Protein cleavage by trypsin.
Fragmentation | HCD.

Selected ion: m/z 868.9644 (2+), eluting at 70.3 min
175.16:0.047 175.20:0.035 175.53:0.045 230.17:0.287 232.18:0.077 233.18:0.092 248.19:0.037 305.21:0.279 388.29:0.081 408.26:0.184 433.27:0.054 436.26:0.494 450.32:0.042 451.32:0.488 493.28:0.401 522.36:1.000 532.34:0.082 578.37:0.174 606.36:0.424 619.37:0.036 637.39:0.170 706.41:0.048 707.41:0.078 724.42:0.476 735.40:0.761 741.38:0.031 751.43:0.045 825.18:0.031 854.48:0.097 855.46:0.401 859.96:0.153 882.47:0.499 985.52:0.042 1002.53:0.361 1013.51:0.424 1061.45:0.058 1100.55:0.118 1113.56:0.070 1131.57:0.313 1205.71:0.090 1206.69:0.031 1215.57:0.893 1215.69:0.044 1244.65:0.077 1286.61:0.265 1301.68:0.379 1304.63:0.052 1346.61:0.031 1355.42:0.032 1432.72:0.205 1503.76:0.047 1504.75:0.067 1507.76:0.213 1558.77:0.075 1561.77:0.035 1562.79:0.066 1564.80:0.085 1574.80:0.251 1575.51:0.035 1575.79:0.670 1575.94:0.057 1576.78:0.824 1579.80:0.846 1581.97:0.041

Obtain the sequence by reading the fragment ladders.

The precursor's neutral mass is 1735.914 Da, given m/z 868.9644 and charge 2+.

y series, reading in from the C-terminus, initial value water plus a proton (19.018):
y1 451.32: +432.30 = K(+304.21)
y2 522.36: +71.04 = A
y3 637.39: +115.03 = D
y4 724.42: +87.03 = S
y5 855.46: +131.04 = M
y6 1002.53: +147.07 = F
y7 1131.57: +129.04 = E
y8 1244.65: +113.08 = L/I
y9 1301.68: +57.03 = G
Subtracting the last y ion from MH+: 435.24 = M with the terminal +304.21

The b ladder begins at 1.007 (a proton) and is read from the N-terminus:
b1 436.26: +435.25 = M with the terminal +304.21
b2 493.28: +57.02 = G
b3 606.36: +113.08 = L/I
b4 735.40: +129.04 = E
b5 882.47: +147.07 = F
b6 1013.51: +131.04 = M
b7 1100.55: +87.04 = S
b8 1215.57: +115.02 = D
b9 1286.61: +71.04 = A
Between the last b ion and the whole peptide (MH+ - H2O): 432.30 = K(+304.21)

The peptide assignment is (tmtpro)-MGIEFMSDAK(tmtpro), for which the calculated mass is 1735.913 Da. The masses do not tell L from I, so that choice is not read from the ladders.

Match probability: 99%
Peak identities:
451.32  y1
522.36  y2
637.39  y3
724.42  y4
855.46  y5
1002.53  y6
1131.57  y7
1244.65  y8
1301.68  y9
436.26  b1
493.28  b2
606.36  b3
735.40  b4
882.47  b5
1013.51  b6
1100.55  b7
1215.57  b8
1286.61  b9
619.37  y3-H2O
706.41  y4-H2O
1113.56  y7-H2O
408.26  a1
578.37  a3
707.41  a4
854.48  a5
985.52  a6
859.96  prec-H2O++
305.21  tag ion